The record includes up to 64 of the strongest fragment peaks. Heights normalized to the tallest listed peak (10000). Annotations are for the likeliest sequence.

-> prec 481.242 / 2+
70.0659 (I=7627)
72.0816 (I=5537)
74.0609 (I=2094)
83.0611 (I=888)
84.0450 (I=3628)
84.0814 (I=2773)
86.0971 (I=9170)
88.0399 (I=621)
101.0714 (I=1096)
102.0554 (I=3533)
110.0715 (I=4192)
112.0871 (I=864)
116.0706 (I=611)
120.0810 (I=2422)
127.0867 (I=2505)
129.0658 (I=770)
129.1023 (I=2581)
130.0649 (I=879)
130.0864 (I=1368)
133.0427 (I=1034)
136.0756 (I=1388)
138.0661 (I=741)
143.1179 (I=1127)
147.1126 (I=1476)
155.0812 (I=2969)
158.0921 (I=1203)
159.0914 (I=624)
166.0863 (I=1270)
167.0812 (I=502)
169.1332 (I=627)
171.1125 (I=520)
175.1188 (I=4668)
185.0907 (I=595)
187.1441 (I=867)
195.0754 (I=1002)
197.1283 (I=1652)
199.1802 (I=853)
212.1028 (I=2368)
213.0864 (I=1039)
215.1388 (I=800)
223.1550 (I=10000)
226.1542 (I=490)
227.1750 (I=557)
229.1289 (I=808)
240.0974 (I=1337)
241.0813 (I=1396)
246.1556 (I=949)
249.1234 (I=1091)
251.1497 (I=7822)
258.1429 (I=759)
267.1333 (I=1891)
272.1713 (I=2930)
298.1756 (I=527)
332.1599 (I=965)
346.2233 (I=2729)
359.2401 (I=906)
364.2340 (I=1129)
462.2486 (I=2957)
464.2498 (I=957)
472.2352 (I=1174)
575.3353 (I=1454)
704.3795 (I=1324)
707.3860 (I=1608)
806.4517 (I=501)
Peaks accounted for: 175.1188 y1, 246.1556 y2, 359.2401 y3, 462.2486 y4, 575.3353 y5, 704.3795 y6, 158.0921 y1-17, 229.1289 y2-17, 240.0974 b2-18, 241.0813 b2-17, 101.0714 a1, 472.2352 prec-18^2+, 84.0450 imm E-18, 86.0971 imm L/I, 102.0554 imm E, 112.0871 imm R-17
Proposed peptide: QEELCLAR [99%]
PTMs: none
Monoisotopic mass: 960.4699 Da
Share of listed intensity explained: 29%
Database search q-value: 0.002
Protein match: Retinol-binding protein 4 (RBP4, P02753)

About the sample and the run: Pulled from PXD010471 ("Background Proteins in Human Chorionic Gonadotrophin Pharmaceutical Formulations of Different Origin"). Sample organism: Homo sapiens. Cleaved with trypsin. Acquisition: HCD on Q Exactive.